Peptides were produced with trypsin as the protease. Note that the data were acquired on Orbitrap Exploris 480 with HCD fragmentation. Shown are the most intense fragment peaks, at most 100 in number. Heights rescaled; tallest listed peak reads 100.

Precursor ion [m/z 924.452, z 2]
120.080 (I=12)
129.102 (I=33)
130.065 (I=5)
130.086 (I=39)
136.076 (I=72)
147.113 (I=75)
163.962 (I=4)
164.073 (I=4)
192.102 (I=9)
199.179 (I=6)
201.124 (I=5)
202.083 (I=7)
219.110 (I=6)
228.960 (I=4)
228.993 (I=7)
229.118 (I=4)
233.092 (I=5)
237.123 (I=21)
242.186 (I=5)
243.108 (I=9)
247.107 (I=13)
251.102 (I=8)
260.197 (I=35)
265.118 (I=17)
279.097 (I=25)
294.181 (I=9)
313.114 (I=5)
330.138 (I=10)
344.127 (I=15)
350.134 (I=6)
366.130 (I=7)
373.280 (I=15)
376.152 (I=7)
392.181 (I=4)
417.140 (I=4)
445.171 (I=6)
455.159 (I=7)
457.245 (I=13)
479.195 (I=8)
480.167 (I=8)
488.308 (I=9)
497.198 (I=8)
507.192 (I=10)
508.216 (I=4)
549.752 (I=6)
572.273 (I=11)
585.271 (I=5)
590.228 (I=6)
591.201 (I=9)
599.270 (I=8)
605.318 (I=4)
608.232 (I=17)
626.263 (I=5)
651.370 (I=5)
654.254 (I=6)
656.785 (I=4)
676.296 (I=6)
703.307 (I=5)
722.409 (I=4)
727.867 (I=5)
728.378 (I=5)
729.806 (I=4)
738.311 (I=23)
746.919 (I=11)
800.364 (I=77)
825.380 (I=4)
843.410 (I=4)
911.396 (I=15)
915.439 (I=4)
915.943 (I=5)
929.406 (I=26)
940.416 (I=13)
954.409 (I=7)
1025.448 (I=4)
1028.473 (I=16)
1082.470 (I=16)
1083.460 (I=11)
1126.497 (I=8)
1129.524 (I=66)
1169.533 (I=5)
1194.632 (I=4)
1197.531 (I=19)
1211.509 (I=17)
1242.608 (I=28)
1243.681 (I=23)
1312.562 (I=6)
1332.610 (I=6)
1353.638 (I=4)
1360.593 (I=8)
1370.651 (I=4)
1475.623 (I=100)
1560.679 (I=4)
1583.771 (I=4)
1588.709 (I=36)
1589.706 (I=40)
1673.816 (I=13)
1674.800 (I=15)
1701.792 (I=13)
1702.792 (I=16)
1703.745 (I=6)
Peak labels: 147.11 -> y1 | 260.20 -> y2 | 373.28 -> y3 | 488.31 -> y4 | 651.37 -> y5 | 722.41 -> y6 | 727.87 -> y12^2 | 1583.77 -> y13 | 265.12 -> b2 | 825.38 -> b7 | 940.42 -> b8 | 1126.50 -> b9 | 1197.53 -> b10 | 599.27 -> b10^2 | 1360.59 -> b11 | 1475.62 -> b12 | 738.31 -> b12^2 | 1588.71 -> b13 | 1701.79 -> b14 | 129.10 -> y1-H2O | 130.09 -> y1-NH3 | 242.19 -> y2-H2O | 247.11 -> b2-H2O | 376.15 -> b3-H2O | 729.81 -> b12-NH3^2 | 237.12 -> a2 | 1169.53 -> a10 | 915.44 -> parent-H2O^2 | 915.94 -> parent-NH3^2 | 201.12 -> internal DL-CO | 229.12 -> internal DL | 350.13 -> internal AYD | 392.18 -> internal YDL | 120.08 -> imm. F | 136.08 -> imm. Y | 1589.71 -> b13 13C | 1702.79 -> b14 13C
Plausible peptides:
  YTEGAFRDWAYDLIK	99%
Molecular formula: C87H122N20O25
Explained intensity: 51%
Backbone bonds with an ion: 10 of 14
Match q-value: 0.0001
Measured neutral mass: 1846.889 Da
Probable co-eluting peptide: YDSNQITVEPMDYFK [z=2] - 279.10 -> b2 | 294.18 -> y2 | 366.13 -> b3 | 457.25 -> y3 | 572.27 -> y4 | 608.23 -> b5 | 703.31 -> y5 | 800.36 -> y6 | 929.41 -> y7 | 1028.47 -> y8 | 1129.52 -> y9 | 1242.61 -> y10